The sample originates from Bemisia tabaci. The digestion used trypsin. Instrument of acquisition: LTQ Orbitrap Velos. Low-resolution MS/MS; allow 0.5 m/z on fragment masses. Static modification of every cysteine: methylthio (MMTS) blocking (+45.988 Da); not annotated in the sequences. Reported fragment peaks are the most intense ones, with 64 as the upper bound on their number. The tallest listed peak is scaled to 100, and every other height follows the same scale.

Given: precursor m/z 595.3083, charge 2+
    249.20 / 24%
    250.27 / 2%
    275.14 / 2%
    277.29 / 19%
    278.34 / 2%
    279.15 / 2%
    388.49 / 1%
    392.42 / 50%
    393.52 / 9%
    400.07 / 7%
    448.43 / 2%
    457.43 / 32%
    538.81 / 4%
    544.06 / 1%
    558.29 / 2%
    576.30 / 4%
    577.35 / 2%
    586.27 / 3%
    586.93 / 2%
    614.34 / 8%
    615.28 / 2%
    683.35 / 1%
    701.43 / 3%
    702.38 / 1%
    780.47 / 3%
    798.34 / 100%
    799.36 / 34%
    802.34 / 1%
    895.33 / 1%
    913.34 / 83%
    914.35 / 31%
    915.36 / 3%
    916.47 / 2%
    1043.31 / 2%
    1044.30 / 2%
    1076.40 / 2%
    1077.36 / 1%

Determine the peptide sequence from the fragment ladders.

The precursor, m/z 595.3083 with charge state 2+, has neutral mass 1188.602 Da.

y series (read from the C-terminus; start 19.018, water plus a proton):
y2 275.14: +256.12 = perhaps K/Q + K/Q
y(n) 614.34: +339.20 = a stretch of undetermined residues
y(n) 701.43: +87.09 = S
y(n) 798.34: +96.91 = P
y(n) 913.34: +115.00 = D
Remainder from the last y ion to MH+: 276.27 = a gap consistent with E + F, or E + M(+15.99), or L/I + Y

b series, read from the N-terminus, starting from a proton (1.007):
b2 277.29: +276.28 = a gap consistent with E + F, or E + M(+15.99), or L/I + Y
b3 392.42: +115.13 = D
b5 576.30: +183.88 = a gap consistent with A + L/I, or P + S
b7 802.34: +226.04 = a gap consistent with E + P, or L/I + L/I
b9 1043.31: +240.97 = a gap consistent with K/Q + L/I
Remaining mass between the last b ion and MH+ - H2O: 128.29 = K/Q

The complement of y 275.14 lies 113.14 from b 802.34: L/I
The complement of y 275.14 lies 127.83 from b 1043.31: K/Q

Result: <gap 276.28>DPS<gap 226.04>L(K/Q)(K/Q), incomplete where a mass is shown. L = Leu or Ile.

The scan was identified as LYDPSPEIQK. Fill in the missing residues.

LY accounts for the 276.28 gap (calc. 276.147).
PE accounts for the 226.04 gap (calc. 226.095).
Peptide mass: 1188.603 Da (calculated).

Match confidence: 0.99
Annotated peaks: 249.20 a2, 275.14 y2, 277.29 b2, 392.42 b3, 393.52 b3 M+1, 400.07 y7 2+, 448.43 y8-H2O 2+, 457.43 y8 2+, 538.81 y9 2+, 576.30 b5, 577.35 b5 M+1, 586.27 p-H2O 2+, 614.34 y5, 615.28 y5 M+1, 701.43 y6, 702.38 y6 M+1, 780.47 y7-H2O, 798.34 y7, 799.36 y7 M+1, 802.34 b7, 913.34 y8, 914.35 y8 M+1, 1043.31 b9, 1044.30 b9 M+1